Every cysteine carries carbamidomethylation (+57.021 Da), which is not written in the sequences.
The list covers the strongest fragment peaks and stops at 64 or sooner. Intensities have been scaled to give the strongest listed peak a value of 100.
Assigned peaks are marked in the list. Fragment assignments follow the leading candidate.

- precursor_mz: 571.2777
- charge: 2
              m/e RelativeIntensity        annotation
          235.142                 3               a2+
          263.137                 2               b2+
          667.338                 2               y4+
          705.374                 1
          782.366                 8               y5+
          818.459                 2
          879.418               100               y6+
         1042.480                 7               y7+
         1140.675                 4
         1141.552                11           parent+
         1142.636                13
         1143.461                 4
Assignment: VYPDDK[+86.0368]YR (90%)
Modified residues: hydroxyisobutyrylation on K6
Theoretical neutral mass: 1140.5451 Da
Precursor error: -3.8 ppm
From protein: Delta-1-pyrroline-5-carboxylate dehydrogenase, mitochondrial (Aldh4a1, Q8CHT0)
Residues: 456-463
Organism: Mus musculus
Measured neutral mass: 1140.541 Da

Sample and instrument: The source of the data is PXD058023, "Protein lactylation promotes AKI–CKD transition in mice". Sample origin: Mus musculus. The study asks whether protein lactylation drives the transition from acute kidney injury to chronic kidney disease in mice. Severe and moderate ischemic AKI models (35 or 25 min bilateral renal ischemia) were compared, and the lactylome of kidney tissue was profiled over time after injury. Conditions of this sample: material: kidney. The enzyme used for digestion was trypsin. Measurements were performed with timsTOF Pro as the instrument. Charge deconvolution was applied to those fragments whose charge was readable.